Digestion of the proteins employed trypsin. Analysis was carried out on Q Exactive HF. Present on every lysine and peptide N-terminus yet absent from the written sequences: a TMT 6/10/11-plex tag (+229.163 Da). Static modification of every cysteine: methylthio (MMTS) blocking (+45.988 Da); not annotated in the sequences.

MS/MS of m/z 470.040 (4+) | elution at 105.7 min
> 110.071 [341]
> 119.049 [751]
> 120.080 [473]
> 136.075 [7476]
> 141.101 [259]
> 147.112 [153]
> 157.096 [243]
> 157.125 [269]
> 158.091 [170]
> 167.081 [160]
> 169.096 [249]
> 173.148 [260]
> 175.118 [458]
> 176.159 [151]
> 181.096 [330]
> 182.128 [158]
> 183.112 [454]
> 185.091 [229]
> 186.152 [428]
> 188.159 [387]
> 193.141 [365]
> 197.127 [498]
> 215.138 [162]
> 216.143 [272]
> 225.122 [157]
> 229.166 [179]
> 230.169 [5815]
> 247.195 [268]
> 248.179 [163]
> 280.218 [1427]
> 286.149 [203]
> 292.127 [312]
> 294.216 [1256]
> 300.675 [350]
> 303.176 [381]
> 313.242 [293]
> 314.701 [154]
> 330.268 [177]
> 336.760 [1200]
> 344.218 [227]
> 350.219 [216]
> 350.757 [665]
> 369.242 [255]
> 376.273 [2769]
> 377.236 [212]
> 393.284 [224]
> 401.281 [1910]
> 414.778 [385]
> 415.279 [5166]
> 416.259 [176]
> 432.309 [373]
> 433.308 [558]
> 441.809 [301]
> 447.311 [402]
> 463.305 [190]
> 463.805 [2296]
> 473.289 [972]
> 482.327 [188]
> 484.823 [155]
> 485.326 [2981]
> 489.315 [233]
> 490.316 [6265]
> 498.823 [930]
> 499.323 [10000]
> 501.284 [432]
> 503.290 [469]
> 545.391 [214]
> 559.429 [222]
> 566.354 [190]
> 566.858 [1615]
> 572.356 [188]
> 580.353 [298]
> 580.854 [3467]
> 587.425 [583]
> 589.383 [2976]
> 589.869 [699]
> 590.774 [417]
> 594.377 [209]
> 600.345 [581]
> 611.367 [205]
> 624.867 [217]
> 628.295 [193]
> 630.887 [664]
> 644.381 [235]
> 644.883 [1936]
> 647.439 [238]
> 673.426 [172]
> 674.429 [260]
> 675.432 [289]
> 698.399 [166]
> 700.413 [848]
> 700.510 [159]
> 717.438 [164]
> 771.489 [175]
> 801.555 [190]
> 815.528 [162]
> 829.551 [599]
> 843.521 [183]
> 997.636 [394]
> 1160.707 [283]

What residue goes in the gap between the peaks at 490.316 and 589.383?
The peaks are 99.067 apart, matching valine (V) with residue mass 99.068.

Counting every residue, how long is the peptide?
The peptide is 10 residues long.

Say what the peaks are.
376.273	y1 +K
490.316	y2 +N
589.383	y3 +V
717.438	y4 +Q
587.425	b1 +K
294.216	b1(2+)
700.510	b2 +L
350.757	b2(2+)
829.551	b3 +E
415.279	b3(2+)
463.805	b4(2+) +P
997.636	b5 +A
499.323	b5(2+)
1160.707	b6 +Y
580.854	b6(2+)
644.883	b7(2+) +Q
473.289	y2-NH3
572.356	y3-NH3
700.413	y4-NH3
559.429	a1
801.555	a3
141.101	int PA-CO
169.096	int PA
292.127	int YQ
136.075	imm(Y)
230.169	tag ion

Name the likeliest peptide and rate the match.
1) KLEPAYQVNK [confident, 99%]

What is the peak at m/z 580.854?
The ion b6(2+) accounts for m/z 580.854: the first 6 residues (KLEPAY), charge 2+.

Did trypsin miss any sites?
The enzyme failed to cut after K1, giving a count of 1.